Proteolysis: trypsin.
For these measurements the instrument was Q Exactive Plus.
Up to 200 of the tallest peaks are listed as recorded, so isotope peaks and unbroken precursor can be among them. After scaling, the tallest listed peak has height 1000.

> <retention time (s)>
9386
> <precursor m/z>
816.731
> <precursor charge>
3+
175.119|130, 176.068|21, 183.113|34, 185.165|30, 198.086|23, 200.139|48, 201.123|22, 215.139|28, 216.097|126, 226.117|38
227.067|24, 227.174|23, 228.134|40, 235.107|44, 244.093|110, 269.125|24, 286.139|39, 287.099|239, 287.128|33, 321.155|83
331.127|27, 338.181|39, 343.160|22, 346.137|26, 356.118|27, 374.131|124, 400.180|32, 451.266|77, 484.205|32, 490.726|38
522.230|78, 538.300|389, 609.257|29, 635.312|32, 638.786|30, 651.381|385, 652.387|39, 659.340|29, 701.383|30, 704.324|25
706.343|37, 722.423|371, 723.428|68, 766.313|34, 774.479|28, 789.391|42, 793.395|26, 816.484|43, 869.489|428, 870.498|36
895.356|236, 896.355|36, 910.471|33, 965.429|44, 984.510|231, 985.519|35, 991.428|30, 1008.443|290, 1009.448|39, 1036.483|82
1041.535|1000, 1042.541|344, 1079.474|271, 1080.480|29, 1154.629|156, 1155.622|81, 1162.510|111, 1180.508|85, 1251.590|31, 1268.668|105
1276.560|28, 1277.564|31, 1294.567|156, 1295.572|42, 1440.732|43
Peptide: (+43.01)-DQSPASHEIATNLGDFAISLYR (confidence 0.80)
Measured neutral mass: 2447.171 Da
What each peak is: 1041.54 (y9), 869.49 (y7), 538.30 (y4), 651.38 (y5), 722.42 (y6), 1042.54 (y9+i), 1008.44 (b9), 1079.47 (b10), 287.10 (b2), 895.36 (b8), 984.51 (y8), 1154.63 (y10), 1294.57 (b12), 175.12 (y1), 216.10 (QS internal), 374.13 (b3), 1162.51 (b11-H2O), 1268.67 (y11), 1180.51 (b11), 321.16 (y2-NH3), 522.23 (PASHE internal), 451.27 (y3), 723.43 (y6+i), 200.14 (NL-CO internal), 1440.73 (y13), 1295.57 (b12+i), 228.13 (NL internal), 286.14 (LGD internal), 338.18 (y2), 1009.45 (b9+i), 652.39 (y5+i), 870.50 (y7+i), 896.36 (b8+i), 985.52 (y8+i), 183.11 (IS-H2O internal), 766.31 (b7), 910.47 (y16(2+)), 400.18 (NLGD internal), 635.31 (PASHEI internal), 1277.56 (b12-H2O+i), 638.79 (b12-H2O(2+)), 1080.48 (b10+i), 1276.56 (b12-H2O), 356.12 (b3-H2O), 346.14 (a3), 704.32 (b13(2+)), 198.09 (QS-H2O internal), 201.12 (IS internal), 343.16 (SPAS internal)